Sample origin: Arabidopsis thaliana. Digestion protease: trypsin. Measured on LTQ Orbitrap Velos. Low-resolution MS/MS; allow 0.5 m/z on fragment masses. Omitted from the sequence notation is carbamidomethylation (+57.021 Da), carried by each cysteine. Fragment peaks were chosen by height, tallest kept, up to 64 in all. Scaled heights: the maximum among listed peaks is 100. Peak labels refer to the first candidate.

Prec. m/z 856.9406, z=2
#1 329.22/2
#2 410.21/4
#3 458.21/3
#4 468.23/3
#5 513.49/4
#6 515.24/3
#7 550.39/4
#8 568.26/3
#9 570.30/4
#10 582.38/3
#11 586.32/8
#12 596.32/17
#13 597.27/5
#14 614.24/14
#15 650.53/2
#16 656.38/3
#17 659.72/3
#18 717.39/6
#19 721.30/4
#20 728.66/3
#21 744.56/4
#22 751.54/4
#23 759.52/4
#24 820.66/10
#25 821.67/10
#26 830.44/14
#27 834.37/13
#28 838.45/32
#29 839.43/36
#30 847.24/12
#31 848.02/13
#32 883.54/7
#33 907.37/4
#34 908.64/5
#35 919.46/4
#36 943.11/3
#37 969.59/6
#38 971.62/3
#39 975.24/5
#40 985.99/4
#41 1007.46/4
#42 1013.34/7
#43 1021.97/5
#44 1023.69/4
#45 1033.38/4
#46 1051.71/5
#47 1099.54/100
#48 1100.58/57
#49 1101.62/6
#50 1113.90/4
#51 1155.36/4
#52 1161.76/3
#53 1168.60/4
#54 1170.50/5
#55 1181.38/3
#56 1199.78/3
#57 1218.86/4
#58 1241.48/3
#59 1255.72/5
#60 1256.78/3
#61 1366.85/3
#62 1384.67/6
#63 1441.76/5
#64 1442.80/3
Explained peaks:
329.22  y3
458.21  b3
515.24  b4
550.39  y11++
570.30  y6
586.32  a5
596.32  b5-H2O
614.24  b5
717.39  y7
830.44  y8
848.02  prec-H2O++
1099.54  y11
1100.58  y11 iso1
1255.72  y13
1256.78  y13 iso1
1384.67  b13
1441.76  y14
1442.80  y14 iso1
Peptide call: (fo)-KDWGVPGDLFGALPGR, favoured, 80%; or K(fo)DWGVPGDLFGALPGR, outside chance, 5%; or other, outside chance, 15%
These differ only in where the modification sits.
Measured neutral mass: 1711.867 Da